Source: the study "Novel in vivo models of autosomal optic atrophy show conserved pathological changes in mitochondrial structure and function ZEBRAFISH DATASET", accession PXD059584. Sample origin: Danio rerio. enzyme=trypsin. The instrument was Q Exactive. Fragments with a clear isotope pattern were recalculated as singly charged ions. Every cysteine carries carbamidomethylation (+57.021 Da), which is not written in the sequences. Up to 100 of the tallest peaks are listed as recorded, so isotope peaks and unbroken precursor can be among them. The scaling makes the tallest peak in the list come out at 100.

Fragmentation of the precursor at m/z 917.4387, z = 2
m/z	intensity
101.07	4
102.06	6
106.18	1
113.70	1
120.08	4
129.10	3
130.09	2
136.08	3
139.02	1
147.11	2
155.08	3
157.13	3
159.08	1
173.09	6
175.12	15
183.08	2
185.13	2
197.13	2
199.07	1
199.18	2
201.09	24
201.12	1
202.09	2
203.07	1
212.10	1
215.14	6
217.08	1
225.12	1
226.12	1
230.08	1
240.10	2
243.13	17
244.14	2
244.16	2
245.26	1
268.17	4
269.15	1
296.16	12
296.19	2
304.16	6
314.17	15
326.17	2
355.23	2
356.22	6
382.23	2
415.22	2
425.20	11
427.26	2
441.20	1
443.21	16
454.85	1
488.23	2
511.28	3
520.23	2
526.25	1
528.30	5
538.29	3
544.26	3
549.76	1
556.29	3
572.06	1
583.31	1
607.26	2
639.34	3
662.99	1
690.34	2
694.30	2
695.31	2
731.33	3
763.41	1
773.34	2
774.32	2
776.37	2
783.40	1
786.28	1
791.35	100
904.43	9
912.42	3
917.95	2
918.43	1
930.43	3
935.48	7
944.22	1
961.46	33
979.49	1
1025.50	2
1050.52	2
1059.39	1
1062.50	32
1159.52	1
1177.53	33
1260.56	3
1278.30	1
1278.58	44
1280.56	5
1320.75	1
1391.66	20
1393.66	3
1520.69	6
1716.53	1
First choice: EALELTDTGLPSSSEER
Assignment confidence: high, 99%
PTMs: none
Calculated mass: 1832.8640 Da
Matched intensity: 82%
Source protein: Cytoplasmic dynein 1 heavy chain 1 (dync1h1, Q2LEK1)
Position in protein: 1301-1317
Protein's organism: Danio rerio
Interpreted peaks: 102.06 -> a1; 157.13 -> internal AL-CO; 159.08 -> internal TG; 173.09 -> a2; 175.12 -> y1; 183.08 -> b2-H2O; 185.13 -> internal AL; 197.13 -> internal LT-H2O; 199.07 -> internal TD-H2O; 201.09 -> b2; 202.09 -> b2 M+1; 215.14 -> internal LT; 217.08 -> internal TD; 225.12 -> internal LE-H2O; 243.13 -> internal LE; 244.14 -> internal LE M+1; 268.17 -> internal GLP; 296.16 -> b3-H2O; 304.16 -> y2; 314.17 -> b3; 356.22 -> internal LEL; 415.22 -> a4; 425.20 -> b4-H2O; 427.26 -> internal ALEL; 443.21 -> b4; 520.23 -> y4; 528.30 -> a5; 538.29 -> b5-H2O; 556.29 -> b5; 607.26 -> y5; 639.34 -> b6-H2O; 694.30 -> y6; 773.34 -> y7-H2O; 774.32 -> y7-NH3; 791.35 -> y7; 904.43 -> y8; 912.42 -> b9-H2O; 930.43 -> b9; 961.46 -> y9; 1025.50 -> b10-H2O; 1062.50 -> y10; 1159.52 -> y11-H2O; 1177.53 -> y11; 1260.56 -> y12-H2O; 1278.58 -> y12; 1391.66 -> y13; 1520.69 -> y14